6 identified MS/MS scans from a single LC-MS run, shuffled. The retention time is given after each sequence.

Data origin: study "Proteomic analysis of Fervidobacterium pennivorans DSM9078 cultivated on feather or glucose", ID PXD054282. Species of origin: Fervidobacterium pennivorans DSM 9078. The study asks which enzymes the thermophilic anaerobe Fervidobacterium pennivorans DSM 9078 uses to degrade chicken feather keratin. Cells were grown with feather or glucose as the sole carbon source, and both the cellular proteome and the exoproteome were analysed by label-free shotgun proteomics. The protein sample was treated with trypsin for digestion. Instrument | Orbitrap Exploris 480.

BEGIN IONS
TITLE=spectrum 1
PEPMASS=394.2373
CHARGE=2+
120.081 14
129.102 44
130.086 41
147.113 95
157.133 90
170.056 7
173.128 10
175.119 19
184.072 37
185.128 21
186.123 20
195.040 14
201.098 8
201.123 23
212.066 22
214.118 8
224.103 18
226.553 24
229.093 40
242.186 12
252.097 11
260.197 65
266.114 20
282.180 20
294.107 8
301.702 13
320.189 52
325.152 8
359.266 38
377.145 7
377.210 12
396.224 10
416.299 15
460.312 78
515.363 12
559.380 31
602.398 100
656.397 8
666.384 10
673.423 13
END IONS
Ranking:
1. NNVTVIK [99%]
Explained peaks:
y1 +K 147.11
y2 +I 260.20
y3 +V 359.27
y4 +T 460.31
y5 +V 559.38
y6 +N 673.42
b2 +NN 229.09
y1-H2O 129.10
y1-NH3 130.09
y2-H2O 242.19
y6-NH3 656.40
b2-NH3 212.07
a2 201.10
Eluted at 21.4 min

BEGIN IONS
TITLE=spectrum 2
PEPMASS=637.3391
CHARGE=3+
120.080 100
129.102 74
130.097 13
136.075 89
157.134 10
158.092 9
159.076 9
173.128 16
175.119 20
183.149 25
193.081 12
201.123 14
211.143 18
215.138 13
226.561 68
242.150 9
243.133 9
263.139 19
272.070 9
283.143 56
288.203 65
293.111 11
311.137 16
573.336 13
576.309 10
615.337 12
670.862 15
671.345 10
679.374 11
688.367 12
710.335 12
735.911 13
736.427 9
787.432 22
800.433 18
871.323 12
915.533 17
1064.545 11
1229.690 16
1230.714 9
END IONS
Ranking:
1. FYEIQGGSIKVDGIDIR [99%]
Explained peaks:
y1 +R 175.12
y2 +I 288.20
y5 +GID 573.34
y6 +D 688.37
y7 +V 787.43
y8 +K 915.53
y12 1229.69
y12²⁺ 615.34
y13²⁺ +Q 679.37
y14²⁺ +I 735.91
y15²⁺ +E 800.43
b2 +FY 311.14
y1-NH3 158.09
y6-NH3 671.35
y13-NH3²⁺ 670.86
a2 283.14
internal SI-CO 173.13
internal SI 201.12
internal EI-CO 215.14
internal IQ 242.15
internal EI 243.13
internal YE 293.11
Imm-F 120.08
Imm-Y 136.08
Eluted at 75.7 min

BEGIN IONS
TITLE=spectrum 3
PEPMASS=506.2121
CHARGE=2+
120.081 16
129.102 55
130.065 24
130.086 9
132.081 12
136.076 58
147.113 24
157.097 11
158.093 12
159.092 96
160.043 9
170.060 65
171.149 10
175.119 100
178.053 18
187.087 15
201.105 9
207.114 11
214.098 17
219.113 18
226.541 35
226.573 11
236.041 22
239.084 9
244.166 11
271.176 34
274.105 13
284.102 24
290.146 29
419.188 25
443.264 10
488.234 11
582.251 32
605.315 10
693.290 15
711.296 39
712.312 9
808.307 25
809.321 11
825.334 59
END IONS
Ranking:
1. WNEYEDR [99%]
Explained peaks:
y1 +R 175.12
y2 +D 290.15
y3 +E 419.19
y4 +Y 582.25
y5 +E 711.30
y6 +N 825.33
y1-NH3 158.09
y5-H2O 693.29
y6-NH3 808.31
b2-NH3 284.10
Imm-Y 136.08
Imm-W 159.09
Eluted at 24.8 min

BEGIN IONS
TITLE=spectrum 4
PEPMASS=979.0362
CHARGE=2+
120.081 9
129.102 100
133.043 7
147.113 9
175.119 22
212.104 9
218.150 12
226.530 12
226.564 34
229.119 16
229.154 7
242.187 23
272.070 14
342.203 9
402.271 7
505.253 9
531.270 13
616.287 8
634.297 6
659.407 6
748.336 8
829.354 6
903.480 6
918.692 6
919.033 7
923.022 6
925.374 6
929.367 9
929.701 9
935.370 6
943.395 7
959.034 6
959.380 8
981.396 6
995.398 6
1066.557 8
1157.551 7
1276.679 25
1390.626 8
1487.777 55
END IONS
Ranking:
1. IDLKPNPLYEDSGIALAK [99%]
Explained peaks:
y1 +K 147.11
y2 +A 218.15
y4 +AL 402.27
y7 +SGI 659.41
y9 +ED 903.48
y12 +PLY 1276.68
y14 +PN 1487.78
b2 +ID 229.12
b3 +L 342.20
y1-H2O 129.10
Eluted at 71.7 min

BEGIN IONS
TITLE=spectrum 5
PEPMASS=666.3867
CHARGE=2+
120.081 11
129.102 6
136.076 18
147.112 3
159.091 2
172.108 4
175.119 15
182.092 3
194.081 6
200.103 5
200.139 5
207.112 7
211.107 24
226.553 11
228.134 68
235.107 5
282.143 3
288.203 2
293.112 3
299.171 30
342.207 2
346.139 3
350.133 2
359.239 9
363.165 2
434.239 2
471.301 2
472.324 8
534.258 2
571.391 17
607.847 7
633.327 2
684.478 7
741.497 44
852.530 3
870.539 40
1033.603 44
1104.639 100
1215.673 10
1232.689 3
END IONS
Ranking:
1. VQAYEGIVIAIR [99%]
Explained peaks:
y1 +R 175.12
y2 +I 288.20
y3 +A 359.24
y4 +I 472.32
y5 +V 571.39
y6 +I 684.48
y7 +G 741.50
y8 +E 870.54
y9 +Y 1033.60
y10 +A 1104.64
y11 +Q 1232.69
b2 +VQ 228.13
b3 +A 299.17
y8-H2O 852.53
y11-NH3 1215.67
y11-H2O²⁺ 607.85
b2-NH3 211.11
b3-NH3 282.14
a2 200.14
internal QA-CO 172.11
internal QA 200.10
internal AY-CO 207.11
internal AY 235.11
internal YE 293.11
internal YEG 350.13
internal QAY 363.17
Imm-Y 136.08
Eluted at 75.1 min

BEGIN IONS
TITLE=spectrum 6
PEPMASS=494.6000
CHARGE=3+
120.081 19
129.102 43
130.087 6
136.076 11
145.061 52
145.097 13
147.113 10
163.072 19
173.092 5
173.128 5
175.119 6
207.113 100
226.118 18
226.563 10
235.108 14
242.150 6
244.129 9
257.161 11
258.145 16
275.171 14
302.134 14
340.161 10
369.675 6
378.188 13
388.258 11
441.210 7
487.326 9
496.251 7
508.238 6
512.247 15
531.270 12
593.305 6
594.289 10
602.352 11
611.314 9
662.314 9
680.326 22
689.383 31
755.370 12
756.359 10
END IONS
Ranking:
1. TAKYSEISDVIQK [99%]
Explained peaks:
y1 +K 147.11
y2 +Q 275.17
y3 +I 388.26
y4 +V 487.33
y5 +D 602.35
y6 +S 689.38
b2 +TA 173.09
b6 680.33
y1-H2O 129.10
y1-NH3 130.09
y2-H2O 257.16
y2-NH3 258.15
b6-H2O 662.31
a2 145.10
internal SDV 302.13
internal KYSE 508.24
Imm-Y 136.08
Eluted at 42.5 min